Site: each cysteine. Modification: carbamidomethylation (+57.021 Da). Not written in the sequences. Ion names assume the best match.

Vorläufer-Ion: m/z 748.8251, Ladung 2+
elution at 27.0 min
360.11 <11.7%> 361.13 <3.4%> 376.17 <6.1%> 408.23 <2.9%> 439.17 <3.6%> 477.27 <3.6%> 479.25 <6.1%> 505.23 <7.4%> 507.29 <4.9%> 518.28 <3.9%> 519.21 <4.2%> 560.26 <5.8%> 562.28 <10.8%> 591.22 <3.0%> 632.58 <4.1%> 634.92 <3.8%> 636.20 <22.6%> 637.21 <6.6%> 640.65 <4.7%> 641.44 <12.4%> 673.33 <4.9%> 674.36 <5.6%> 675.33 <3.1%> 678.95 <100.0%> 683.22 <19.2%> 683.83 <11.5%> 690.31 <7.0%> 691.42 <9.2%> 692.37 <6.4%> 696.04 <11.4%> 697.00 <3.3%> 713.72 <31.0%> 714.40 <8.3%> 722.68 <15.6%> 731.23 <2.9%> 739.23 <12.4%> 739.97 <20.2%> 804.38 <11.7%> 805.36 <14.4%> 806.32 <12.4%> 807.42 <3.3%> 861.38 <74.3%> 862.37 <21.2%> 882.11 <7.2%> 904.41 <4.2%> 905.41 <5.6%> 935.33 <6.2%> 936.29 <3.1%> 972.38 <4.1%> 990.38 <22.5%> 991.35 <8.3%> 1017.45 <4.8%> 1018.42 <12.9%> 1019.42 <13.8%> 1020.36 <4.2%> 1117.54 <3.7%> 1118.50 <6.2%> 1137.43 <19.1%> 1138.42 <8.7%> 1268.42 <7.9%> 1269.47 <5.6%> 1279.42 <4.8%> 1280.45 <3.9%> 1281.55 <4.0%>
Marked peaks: y5 562.28, y8 +PSD 861.38, y9 +E 990.38, y10 +F 1137.43, y11 +M 1268.42, y11^2+ 634.92, y12^2+ +P 683.22, b3 +MPM 360.11, b4 +F 507.29, b5 +E 636.20, b8 +PSD 935.33, b11 +SQE 1279.42, y9-18 972.38, a4 479.25, prec-18^2+ 739.97, b3 iso1 361.13, b5 iso1 637.21, y8 iso1 862.37, b8 iso1 936.29, y9 iso1 991.35, y10 iso1 1138.42, y11 iso1 1269.47, b11 iso1 1280.45
Candidate sequences:
- MPMFEPSDSQEAK	99%
Calculated mass: 1495.6323 Da
Error: +2.2 ppm
Share of listed intensity explained: 43%
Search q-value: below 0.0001
Measured neutral mass: 1495.636 Da
Order not fixed by the main ion series: P6-D8, S9-E11, A12-K13

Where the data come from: The specimen is from Eubacterium limosum. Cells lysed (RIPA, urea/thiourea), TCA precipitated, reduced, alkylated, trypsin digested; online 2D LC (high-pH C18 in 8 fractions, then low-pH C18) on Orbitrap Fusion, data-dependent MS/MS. Sample details: strain: ATCC 8486; genome: CP019962.1; material: cells; treatment: gamma-butyrobetaine as growth substrate; dose: 50 mM; medium: defined anaerobic low salt medium. Protein cleavage by trypsin. Tandem mass spectra were obtained on Orbitrap Fusion. Expect fragment mass errors of up to 0.5 m/z.